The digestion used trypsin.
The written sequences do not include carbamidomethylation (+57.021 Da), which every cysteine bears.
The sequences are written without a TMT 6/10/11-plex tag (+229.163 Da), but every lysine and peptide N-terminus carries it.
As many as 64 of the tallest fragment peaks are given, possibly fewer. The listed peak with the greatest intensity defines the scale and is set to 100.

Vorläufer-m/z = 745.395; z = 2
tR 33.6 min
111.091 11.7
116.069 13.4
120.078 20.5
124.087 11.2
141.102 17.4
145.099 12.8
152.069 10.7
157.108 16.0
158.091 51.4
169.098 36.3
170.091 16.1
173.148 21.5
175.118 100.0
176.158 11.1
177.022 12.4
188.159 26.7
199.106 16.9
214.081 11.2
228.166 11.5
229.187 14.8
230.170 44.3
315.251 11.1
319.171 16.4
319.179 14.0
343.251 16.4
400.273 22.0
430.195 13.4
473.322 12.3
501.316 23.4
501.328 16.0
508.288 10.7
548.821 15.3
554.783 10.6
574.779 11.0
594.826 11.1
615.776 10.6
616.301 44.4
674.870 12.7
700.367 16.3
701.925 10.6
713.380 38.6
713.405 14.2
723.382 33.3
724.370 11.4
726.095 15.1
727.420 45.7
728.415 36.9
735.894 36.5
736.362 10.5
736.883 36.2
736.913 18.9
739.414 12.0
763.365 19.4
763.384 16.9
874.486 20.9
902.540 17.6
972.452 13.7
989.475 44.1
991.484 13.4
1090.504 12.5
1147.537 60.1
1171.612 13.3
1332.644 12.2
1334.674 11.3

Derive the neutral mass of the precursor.
Computed: 1488.775 Da. Method: (m/z − 1.00728) × 2.

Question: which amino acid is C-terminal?
Arginine, symbol R.

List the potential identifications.
1. IGTPEFPAESGR	0.99

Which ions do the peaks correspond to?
{"int PA-CO": 141.102, "y1-H2O+": 157.108, "y1-NH3+": 158.091, "int PA": 169.098, "y1+": 175.118, "int TP": 199.106, "whole tag": 230.170, "y3+": 319.171, "b1+": 343.251, "b2+": 400.273, "a3+": 473.322, "b3+": 501.328, "y6+": 616.301, "b5+": 727.420, "precursor-NH3++": 736.883, "y7+": 763.365, "b6+": 874.486, "y9-NH3+": 972.452, "y9+": 989.475, "y10+": 1090.504, "y11+": 1147.537, "b9+": 1171.612}

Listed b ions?
b1, b2, b3, b5, b6 and b9.

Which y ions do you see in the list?
y1, y3, y6, y7, y9, y10 and y11.

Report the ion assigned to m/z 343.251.
m/z: 343.251 | Ion: b1+ | Description: the first residue (I), charge 1+

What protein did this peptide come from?
GST N-terminal domain-containing protein (HaLaN_01547, A0A699Y9M4, Haematococcus lacustris), residues 5 to 16.